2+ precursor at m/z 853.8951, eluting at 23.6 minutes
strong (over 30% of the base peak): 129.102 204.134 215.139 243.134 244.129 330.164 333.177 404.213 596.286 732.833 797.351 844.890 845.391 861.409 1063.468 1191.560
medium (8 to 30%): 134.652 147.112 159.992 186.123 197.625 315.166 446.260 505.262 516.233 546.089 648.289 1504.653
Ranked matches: {"LESADKSDQNNTAEGK": "secure, 99%"}
Calculated monoisotopic mass: 1705.7755 Da
Error: +0.1 ppm
Share of listed intensity explained: 89%
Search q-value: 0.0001
Source protein: THUMP domain-containing protein 1 (THUMPD1, Q9NXG2)
Location: 289-304
Measured neutral mass: 1705.776 Da
Interpreted peaks: 129.10 [y1-H2O+], 147.11 [y1+], 186.12 [y2-H2O+], 204.13 [y2+], 215.14 [a2+], 243.13 [b2+], 244.13 [int. DK], 315.17 [y3-H2O+], 330.16 [b3+], 333.18 [y3+], 404.21 [y4+], 505.26 [y5+], 516.23 [b5+], 596.29 [y11++], 732.83 [y14++], 797.35 [y15++], 844.89 [parent-H2O++], 845.39 [parent-NH3++], 861.41 [y8+], 1063.47 [y10+], 1191.56 [y11+]

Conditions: Organisms in this study: Homo sapiens and Mus musculus. Digestion was done with trypsin. The experiment used Q Exactive as its mass spectrometer.